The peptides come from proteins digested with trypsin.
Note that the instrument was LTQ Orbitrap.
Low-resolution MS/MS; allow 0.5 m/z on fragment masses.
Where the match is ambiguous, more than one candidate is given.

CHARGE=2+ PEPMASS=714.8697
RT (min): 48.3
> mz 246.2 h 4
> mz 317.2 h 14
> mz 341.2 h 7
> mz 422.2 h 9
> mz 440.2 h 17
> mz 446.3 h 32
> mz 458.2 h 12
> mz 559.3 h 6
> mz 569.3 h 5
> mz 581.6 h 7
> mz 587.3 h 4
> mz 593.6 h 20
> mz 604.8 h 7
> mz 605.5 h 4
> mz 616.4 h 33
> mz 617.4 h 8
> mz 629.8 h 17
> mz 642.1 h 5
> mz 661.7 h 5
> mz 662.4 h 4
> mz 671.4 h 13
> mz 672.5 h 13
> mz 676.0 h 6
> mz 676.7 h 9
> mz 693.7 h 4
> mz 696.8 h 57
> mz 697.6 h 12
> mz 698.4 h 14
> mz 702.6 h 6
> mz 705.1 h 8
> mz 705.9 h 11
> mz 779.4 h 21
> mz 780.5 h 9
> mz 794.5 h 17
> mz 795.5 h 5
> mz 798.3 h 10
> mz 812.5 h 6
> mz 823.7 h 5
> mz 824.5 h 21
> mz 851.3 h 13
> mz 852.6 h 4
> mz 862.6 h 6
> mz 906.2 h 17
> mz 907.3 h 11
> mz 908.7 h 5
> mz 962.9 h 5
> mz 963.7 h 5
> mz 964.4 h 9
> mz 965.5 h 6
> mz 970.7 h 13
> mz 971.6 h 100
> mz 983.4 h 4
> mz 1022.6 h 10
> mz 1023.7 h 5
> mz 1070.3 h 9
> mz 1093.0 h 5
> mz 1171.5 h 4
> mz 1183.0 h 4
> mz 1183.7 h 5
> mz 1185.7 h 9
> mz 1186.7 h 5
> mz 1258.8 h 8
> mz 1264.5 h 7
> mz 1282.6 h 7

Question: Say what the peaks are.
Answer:
824.5 y7
971.6 y8
1070.3 y9
1171.5 y10
629.8 y11^2+
458.2 b5
605.5 b6
341.2 b4-18
440.2 b5-18
587.3 b6-18
705.9 p-18^2+

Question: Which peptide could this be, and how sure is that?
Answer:
- AVSTVFDQDELAK(+6.02) - 99%

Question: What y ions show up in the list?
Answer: y7, y8, y9, y10 and y11.

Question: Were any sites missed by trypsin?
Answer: No missed cleavages.

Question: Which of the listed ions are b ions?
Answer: b5 and b6.